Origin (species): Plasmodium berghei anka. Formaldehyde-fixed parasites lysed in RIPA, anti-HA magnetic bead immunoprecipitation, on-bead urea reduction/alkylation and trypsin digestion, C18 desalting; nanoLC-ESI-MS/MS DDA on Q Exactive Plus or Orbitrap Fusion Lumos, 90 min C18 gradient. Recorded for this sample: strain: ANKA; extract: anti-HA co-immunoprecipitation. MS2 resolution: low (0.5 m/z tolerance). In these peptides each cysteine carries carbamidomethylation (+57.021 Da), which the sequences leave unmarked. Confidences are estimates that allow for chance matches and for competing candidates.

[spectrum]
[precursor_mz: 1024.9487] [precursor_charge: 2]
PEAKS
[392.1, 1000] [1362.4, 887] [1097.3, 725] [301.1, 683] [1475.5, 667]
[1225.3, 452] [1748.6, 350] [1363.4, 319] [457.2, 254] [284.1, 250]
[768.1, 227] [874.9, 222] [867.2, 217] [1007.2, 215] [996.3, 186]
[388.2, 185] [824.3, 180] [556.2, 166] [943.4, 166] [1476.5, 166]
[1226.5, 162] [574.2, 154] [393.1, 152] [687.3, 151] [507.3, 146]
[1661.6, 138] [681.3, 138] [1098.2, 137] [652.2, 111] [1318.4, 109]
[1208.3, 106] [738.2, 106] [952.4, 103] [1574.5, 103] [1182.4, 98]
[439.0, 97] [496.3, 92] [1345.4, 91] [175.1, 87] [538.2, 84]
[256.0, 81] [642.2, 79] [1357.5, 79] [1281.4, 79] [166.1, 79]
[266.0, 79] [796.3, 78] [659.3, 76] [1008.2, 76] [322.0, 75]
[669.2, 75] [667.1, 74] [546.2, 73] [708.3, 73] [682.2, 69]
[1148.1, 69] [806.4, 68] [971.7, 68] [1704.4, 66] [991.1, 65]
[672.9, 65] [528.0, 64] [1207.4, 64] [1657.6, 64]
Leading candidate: YHSSVLHQTEVTCN[Deamidated]GCR
Reliability: near certain, 99%
Formula: C83H129N27O30S2; Monoisotopic mass: 2047.8840 Da; Intensity explained: 80%; Bond coverage: 15 of 16
Matched peaks: 175.1 [y1], 392.1 [y3], 507.3 [y4], 667.1 [y5], 768.1 [y6], 867.2 [y7], 996.3 [y8], 1097.3 [y9], 1225.3 [y10], 1362.4 [y11], 1475.5 [y12], 738.2 [y12++], 1574.5 [y13], 1661.6 [y14], 1748.6 [y15], 874.9 [y15++], 943.4 [y16++], 301.1 [b2], 388.2 [b3], 574.2 [b5], 687.3 [b6], 824.3 [b7], 952.4 [b8], 1182.4 [b10], 1281.4 [b11], 1657.6 [b14], 1207.4 [y10-H2O], 1208.3 [y10-NH3], 1345.4 [y11-NH3], 457.2 [b4-H2O], 556.2 [b5-H2O], 669.2 [b6-H2O], 806.4 [b7-H2O], 546.2 [a5], 659.3 [a6], 796.3 [a7], 393.1 [y3 iso1], 1098.2 [y9 iso1], 1363.4 [y11 iso1], 1476.5 [y12 iso1]